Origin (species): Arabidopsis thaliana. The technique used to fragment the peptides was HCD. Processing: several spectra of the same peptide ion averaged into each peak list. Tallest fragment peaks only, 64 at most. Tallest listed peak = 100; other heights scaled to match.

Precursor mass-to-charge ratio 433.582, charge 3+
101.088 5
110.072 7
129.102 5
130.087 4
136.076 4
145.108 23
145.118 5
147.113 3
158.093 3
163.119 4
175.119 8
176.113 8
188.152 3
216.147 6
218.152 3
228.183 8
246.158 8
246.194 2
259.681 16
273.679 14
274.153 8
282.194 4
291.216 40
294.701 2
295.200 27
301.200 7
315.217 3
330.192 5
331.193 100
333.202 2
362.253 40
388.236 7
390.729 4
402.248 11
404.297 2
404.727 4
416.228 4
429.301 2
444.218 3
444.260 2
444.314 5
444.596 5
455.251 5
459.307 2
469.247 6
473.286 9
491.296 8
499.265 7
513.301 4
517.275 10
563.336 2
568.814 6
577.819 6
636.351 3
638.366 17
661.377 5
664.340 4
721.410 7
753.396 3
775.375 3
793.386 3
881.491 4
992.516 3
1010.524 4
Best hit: [iTRAQ4plex]-EK[iTRAQ4plex]DFEAK[iTRAQ4plex]
P(correct): 99%
Elemental formula: C50[13C]9H95N12[15N]3O17; Protein match: MAR-binding filament-like protein 1 (MFP1, Q9LW85); Order not fixed by the main ion series: none
Fragment matches: 291.22 y1; 362.25 y2; 491.30 y3; 638.37 y4; 753.40 y5; 513.30 y6^2; 274.15 b1; 273.68 b2^2; 661.38 b3; 331.19 b3^2; 404.73 b4^2; 469.25 b5^2; 473.29 y3-H2O; 388.24 int K[iTRAQ4plex]D; 664.34 int K[iTRAQ4plex]DFE; 145.11 tag ion